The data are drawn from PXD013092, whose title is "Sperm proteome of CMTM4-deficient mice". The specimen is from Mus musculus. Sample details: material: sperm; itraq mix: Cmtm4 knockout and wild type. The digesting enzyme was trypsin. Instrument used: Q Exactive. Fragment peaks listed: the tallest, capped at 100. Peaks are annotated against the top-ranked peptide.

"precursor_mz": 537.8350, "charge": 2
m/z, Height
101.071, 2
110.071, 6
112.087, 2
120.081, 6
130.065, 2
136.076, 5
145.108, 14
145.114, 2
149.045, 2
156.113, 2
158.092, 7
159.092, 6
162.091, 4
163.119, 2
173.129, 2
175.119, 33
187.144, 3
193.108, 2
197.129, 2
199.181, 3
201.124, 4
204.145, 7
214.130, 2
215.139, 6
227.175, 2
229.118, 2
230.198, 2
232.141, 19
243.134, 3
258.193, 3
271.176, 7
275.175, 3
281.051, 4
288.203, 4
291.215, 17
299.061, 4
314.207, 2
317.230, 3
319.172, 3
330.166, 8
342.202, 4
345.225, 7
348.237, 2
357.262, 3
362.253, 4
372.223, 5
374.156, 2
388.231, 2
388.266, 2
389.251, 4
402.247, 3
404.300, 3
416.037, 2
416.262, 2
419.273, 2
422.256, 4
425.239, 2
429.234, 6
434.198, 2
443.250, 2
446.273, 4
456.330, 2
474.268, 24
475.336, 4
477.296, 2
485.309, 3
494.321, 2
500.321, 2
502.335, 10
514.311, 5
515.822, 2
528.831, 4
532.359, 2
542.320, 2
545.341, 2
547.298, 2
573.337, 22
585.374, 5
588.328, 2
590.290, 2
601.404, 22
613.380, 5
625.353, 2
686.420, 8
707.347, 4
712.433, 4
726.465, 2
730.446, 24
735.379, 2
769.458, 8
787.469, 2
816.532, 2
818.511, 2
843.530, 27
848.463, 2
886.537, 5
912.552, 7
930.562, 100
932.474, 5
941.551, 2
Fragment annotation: 175.12 y1, 288.20 y2, 389.25 y3, 502.34 y4, 601.40 y5, 730.45 y6, 843.53 y7, 232.14 b1, 345.23 b2, 474.27 b3, 573.34 b4, 686.42 b5, 787.47 b6, 158.09 y1-NH3, 271.18 y2-NH3, 372.22 y3-NH3, 485.31 y4-NH3, 712.43 y6-H2O, 769.46 b6-H2O, 204.15 a1, 317.23 a2, 446.27 a3, 545.34 a4, 528.83 precursor-H2O²⁺, 187.14 internal LT-CO, 197.13 internal LT-H2O, 201.12 internal EV-CO, 215.14 internal LT, 229.12 internal EV, 243.13 internal IE, 314.21 internal VLT, 342.20 internal IEV, 443.25 internal EVLT, 112.09 imm. R-NH3, 145.11 intact tag
Shortlist:
* (+144.10)-SIEVLTLR [99%]
Mods: an iTRAQ 4-plex tag on the N-terminus
Formula: C45[13C]3H87N12[15N]O14
Calculated mass: 1073.6566 Da
Precursor error: -1.1 ppm
Matched intensity: 50%
Measured neutral mass: 1073.655 Da
Residues the ladder does not order: none